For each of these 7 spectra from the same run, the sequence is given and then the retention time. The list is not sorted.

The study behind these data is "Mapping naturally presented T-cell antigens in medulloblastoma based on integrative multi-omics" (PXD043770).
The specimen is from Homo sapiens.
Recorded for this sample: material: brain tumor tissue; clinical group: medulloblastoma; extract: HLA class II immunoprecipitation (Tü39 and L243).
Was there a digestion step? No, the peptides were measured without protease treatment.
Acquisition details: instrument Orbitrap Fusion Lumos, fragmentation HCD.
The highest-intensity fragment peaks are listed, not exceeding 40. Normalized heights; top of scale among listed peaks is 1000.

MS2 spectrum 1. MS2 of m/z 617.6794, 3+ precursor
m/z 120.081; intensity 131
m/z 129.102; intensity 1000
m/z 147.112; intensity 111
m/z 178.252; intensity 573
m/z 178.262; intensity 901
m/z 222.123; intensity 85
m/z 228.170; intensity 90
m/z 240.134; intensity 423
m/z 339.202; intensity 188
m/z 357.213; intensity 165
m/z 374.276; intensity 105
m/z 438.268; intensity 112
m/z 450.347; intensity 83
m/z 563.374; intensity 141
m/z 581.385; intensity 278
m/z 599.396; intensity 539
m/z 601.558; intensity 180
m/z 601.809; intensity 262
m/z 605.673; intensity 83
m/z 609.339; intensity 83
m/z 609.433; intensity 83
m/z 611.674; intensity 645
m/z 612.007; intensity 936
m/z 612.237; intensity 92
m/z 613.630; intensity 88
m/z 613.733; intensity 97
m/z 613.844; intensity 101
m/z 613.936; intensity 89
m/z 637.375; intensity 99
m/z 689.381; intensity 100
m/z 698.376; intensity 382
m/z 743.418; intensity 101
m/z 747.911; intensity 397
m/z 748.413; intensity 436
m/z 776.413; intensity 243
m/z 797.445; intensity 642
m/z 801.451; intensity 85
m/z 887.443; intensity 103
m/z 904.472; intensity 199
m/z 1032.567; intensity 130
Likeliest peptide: EKVVYTVKQSAEDVKK
Estimated confidence: 0.99
Next best: none found
Ions assigned: y1-H2O = 129.102, y1 = 147.112, internal KV = 228.170, b2-H2O = 240.134, b3-H2O = 339.202, b3 = 357.213, y3 = 374.276, b4-H2O = 438.268, prec-H2O+++ = 611.674, prec-NH3+++ = 612.007, y6 = 689.381, y12++ = 698.376, y13++ = 747.911, y13++ iso1 = 748.413, y7 = 776.413, y14++ = 797.445, b7-H2O = 801.451, y8-NH3 = 887.443, y8 = 904.472, y9 = 1032.567
Retention time: 28.0 min

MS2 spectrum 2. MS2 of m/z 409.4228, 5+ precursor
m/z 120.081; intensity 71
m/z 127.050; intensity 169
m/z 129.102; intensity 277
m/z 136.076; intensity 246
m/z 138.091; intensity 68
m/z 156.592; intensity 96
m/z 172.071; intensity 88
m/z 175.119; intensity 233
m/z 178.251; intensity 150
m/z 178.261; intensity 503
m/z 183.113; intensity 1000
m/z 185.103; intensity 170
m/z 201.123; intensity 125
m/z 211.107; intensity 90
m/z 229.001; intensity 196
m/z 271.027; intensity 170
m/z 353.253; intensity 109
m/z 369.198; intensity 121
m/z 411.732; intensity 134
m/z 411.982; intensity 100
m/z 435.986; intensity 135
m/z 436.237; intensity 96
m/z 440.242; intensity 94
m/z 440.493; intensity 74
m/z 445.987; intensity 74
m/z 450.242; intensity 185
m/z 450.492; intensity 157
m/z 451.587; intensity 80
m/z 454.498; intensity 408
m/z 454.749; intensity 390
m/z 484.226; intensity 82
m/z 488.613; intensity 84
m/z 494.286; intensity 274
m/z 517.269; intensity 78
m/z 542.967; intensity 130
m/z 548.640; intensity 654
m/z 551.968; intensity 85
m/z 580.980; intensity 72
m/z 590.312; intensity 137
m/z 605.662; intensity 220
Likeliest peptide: EVGNYKRTVKRIDDGHR
Estimated confidence: 0.99
Next best: none found
Ions assigned: imm(Y) = 136.076, y2++ = 156.592, y1 = 175.119, y3++ = 185.103, a2 = 201.123, b2-H2O = 211.107, y3 = 369.198, y11+++ = 451.587, y4 = 484.226, y12+++ = 494.286, y13+++ = 548.640, y10-NH3++ = 590.312, y15+++ = 605.662
Retention time: 20.6 min

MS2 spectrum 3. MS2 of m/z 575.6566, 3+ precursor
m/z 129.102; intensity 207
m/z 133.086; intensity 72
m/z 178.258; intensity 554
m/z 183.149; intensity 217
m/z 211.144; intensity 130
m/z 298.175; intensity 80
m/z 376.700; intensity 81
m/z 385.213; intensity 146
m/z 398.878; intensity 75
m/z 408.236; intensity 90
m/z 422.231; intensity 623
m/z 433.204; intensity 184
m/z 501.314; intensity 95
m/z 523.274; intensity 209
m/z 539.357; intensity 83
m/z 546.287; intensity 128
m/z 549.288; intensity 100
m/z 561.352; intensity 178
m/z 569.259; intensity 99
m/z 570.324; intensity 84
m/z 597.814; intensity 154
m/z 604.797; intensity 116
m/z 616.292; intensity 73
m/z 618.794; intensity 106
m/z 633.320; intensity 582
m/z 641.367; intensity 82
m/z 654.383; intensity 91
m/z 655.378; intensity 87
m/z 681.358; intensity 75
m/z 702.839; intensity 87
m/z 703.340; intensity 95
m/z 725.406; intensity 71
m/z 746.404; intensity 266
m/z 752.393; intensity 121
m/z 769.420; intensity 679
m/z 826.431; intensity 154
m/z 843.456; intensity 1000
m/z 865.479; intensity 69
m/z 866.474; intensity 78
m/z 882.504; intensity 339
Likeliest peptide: INDKVAQLPLSLKDNG
Estimated confidence: 0.99
Next best: none found
Ions assigned: internal LP-CO = 183.149, internal LP = 211.144, internal PLS = 298.175, b7-NH3++ = 376.700, b7++ = 385.213, y8++ = 422.231, y4 = 433.204, internal PLSLK = 539.357, y5 = 546.287, b5 = 570.324, y6-NH3 = 616.292, y6 = 633.320, b6 = 641.367, internal PLSLKD = 654.383, y7 = 746.404, b7-NH3 = 752.393, b7 = 769.420, y8-NH3 = 826.431, y8 = 843.456, b8-NH3 = 865.479, b8 = 882.504
Retention time: 53.1 min

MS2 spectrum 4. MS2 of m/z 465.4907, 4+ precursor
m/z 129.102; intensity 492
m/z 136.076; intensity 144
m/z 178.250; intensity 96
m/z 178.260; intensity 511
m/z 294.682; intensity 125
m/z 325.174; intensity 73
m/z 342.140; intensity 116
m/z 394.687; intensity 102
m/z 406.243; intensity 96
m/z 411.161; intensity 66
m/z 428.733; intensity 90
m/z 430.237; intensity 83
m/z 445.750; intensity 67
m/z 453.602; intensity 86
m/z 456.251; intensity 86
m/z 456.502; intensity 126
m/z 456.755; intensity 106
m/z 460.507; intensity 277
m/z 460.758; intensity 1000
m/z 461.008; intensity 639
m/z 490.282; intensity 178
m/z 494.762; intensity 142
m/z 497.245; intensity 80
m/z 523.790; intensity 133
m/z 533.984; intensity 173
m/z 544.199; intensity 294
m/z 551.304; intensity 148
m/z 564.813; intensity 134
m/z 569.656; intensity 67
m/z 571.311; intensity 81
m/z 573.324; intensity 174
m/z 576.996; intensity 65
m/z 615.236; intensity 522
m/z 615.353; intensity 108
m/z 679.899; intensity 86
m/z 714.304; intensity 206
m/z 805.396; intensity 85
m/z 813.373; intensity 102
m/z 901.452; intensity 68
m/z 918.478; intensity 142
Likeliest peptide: KRDNYQIKVVASDHGE
Estimated confidence: 0.99
Next best: none found
Ions assigned: imm(Y) = 136.076, y3 = 342.140, b6-NH3++ = 394.687, internal ASDH = 411.161, b4-NH3 = 497.245, b8++ = 523.790, y5 = 544.199, b9-NH3++ = 564.813, b9++ = 573.324, y6 = 615.236, y7 = 714.304, b6 = 805.396, y8 = 813.373, b7-NH3 = 901.452, b7 = 918.478
Retention time: 27.0 min

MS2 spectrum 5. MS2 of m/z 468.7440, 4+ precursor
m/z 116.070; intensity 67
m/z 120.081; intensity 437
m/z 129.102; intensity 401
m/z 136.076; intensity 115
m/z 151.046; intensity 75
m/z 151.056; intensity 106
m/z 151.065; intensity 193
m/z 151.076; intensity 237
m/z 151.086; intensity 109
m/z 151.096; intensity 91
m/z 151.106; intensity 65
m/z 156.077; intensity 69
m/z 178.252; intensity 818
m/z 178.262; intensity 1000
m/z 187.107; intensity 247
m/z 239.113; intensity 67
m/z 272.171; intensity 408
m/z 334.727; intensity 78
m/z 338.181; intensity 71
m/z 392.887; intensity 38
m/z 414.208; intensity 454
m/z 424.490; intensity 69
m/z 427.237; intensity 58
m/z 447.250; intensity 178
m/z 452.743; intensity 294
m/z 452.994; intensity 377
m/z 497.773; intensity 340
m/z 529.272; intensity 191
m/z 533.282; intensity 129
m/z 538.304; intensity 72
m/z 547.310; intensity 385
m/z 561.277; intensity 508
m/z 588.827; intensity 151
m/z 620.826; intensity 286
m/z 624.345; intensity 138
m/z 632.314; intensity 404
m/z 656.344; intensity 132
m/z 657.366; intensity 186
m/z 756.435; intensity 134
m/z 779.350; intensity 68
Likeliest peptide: DRAAFAM[Oxidation]VTHVKQEPR
Estimated confidence: 0.99
Next best: none found
Ions assigned: imm(F) = 120.081, internal TH = 239.113, y2 = 272.171, internal VTH = 338.181, b4 = 414.208, y7++ = 447.250, prec-CH4SO++++ = 452.743, prec-CH4SO++++ iso1 = 452.994, y8++ = 497.773, y4 = 529.272, a5 = 533.282, y9-H2O++ = 538.304, y9++ = 547.310, b5 = 561.277, y10-CH4SO++ = 588.827, y10++ = 620.826, y11-CH4SO++ = 624.345, b6 = 632.314, y11++ = 656.344, y5 = 657.366, y6 = 756.435, b7 = 779.350
Retention time: 29.9 min

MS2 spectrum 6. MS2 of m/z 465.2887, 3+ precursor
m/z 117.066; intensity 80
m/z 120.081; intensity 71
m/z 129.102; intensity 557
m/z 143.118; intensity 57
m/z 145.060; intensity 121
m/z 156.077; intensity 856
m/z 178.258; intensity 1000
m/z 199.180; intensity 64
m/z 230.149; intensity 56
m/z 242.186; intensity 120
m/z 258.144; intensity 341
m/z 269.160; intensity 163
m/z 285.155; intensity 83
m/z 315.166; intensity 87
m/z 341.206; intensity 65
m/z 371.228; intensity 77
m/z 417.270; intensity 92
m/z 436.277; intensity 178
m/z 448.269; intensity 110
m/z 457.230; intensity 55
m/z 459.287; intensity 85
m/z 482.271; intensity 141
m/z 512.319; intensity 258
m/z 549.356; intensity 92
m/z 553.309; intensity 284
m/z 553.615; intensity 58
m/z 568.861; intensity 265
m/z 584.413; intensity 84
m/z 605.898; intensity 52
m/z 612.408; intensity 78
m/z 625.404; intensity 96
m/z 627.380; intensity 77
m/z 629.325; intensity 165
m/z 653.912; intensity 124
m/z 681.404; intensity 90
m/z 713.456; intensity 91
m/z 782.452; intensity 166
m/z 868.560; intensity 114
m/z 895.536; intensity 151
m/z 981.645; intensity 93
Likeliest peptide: SGLLKLTKANVIH
Estimated confidence: 0.99
Next best: none found
Ions assigned: a2 = 117.066, b2 = 145.060, y1 = 156.077, a3 = 230.149, internal LK = 242.186, b3 = 258.144, y2 = 269.160, internal ANV = 285.155, y6++ = 341.206, b4 = 371.228, y11+++ = 417.270, y12+++ = 436.277, y8++ = 448.269, prec-H2O+++ = 459.287, y4 = 482.271, y9++ = 512.319, y5 = 553.309, y10++ = 568.861, a6 = 584.413, b6 = 612.408, y11++ = 625.404, y12++ = 653.912, y6 = 681.404, b7 = 713.456, y7 = 782.452, y8 = 895.536
Retention time: 41.3 min

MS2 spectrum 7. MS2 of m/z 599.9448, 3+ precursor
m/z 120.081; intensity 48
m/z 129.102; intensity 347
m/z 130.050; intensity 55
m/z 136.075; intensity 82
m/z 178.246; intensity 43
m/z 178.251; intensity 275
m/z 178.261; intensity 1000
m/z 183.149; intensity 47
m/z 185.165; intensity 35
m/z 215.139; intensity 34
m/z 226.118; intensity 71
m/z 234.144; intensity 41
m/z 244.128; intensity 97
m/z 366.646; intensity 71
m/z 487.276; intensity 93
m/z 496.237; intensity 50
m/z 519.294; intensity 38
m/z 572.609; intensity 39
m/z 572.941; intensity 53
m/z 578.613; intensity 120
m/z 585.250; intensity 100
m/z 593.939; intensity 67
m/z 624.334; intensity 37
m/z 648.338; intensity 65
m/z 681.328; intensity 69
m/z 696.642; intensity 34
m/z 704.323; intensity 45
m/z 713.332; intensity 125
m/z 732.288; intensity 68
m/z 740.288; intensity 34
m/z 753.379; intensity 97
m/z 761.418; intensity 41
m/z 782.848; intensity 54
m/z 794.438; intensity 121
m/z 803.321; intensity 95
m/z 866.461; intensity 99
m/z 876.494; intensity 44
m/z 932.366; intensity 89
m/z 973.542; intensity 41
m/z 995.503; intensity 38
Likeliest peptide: [Acetyl]-SDKPDM[Oxidation]AEIEKFDKS
Estimated confidence: 0.99
Next best: none found
Ions assigned: imm(F) = 120.081, b1 = 130.050, y2 = 234.144, b6++ = 366.646, y4 = 496.237, internal KFDK = 519.294, prec-CH4SO+++ = 578.613, b5 = 585.250, prec-H2O+++ = 593.939, y5 = 624.334, y12-CH4SO++ = 681.328, y12-H2O++ = 704.323, y12++ = 713.332, b6 = 732.288, y6 = 753.379, b13++ = 782.848, b7 = 803.321, y7 = 866.461, b8 = 932.366, y8 = 995.503
Retention time: 41.2 min